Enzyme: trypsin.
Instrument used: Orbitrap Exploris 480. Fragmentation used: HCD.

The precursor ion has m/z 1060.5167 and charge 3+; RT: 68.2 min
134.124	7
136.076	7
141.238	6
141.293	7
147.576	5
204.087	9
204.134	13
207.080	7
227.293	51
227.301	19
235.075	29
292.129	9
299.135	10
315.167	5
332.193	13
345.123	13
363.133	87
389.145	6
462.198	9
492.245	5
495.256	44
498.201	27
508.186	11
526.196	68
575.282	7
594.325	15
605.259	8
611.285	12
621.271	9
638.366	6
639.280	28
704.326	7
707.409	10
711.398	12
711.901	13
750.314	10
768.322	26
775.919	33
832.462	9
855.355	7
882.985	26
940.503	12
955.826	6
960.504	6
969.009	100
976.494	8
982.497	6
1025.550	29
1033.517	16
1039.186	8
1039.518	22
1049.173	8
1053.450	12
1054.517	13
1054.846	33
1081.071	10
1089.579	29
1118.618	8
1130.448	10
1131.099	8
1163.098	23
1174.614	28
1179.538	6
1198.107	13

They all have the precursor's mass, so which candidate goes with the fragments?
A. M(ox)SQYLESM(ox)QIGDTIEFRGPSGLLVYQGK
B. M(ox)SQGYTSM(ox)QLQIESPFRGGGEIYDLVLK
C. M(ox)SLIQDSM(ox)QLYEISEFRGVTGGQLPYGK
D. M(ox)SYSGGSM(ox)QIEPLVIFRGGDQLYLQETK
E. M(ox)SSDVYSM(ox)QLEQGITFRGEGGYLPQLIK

A. Matched fragment ions of the b and y series: 22 for A, 2 for B, 4 for C, 2 for D and 1 for E.

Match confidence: 99%
Explained peaks: 136.076 Y immonium, 204.134 y2+, 207.080 a2+, 235.075 b2+, 292.129 int(QY), 299.135 b3-CH4SO+, 315.167 y3-NH3+, 332.193 y3+, 345.123 b3-H2O+, 363.133 b3+, 462.198 b4-CH4SO+, 492.245 int(SQYL), 495.256 y4+, 498.201 a4+, 508.186 b4-H2O+, 526.196 b4+, 575.282 b5-CH4SO+, 594.325 y5+, 611.285 a5+, 621.271 b5-H2O+, 639.280 b5+, 704.326 b6-CH4SO+, 707.409 y6+, 711.398 y13++, 711.901 y13++ 13C, 750.314 b6-H2O+, 768.322 b6+, 775.919 y14++, 832.462 y15++, 855.355 b7+, 882.985 y16++, 940.503 y17++, 960.504 y18-NH3++, 969.009 y18++, 982.497 y26+++, 1025.550 y19++, 1039.186 p-CH4SO+++, 1039.518 p-CH4SO+++ 13C, 1054.517 p-H2O+++, 1054.846 p-NH3+++, 1081.071 y20-NH3++, 1089.579 y20++, 1118.618 y11+, 1130.448 b9+, 1131.099 y21-CH4SO++, 1163.098 y21++, 1179.538 b10-CH4SO+, 1198.107 y22-NH3++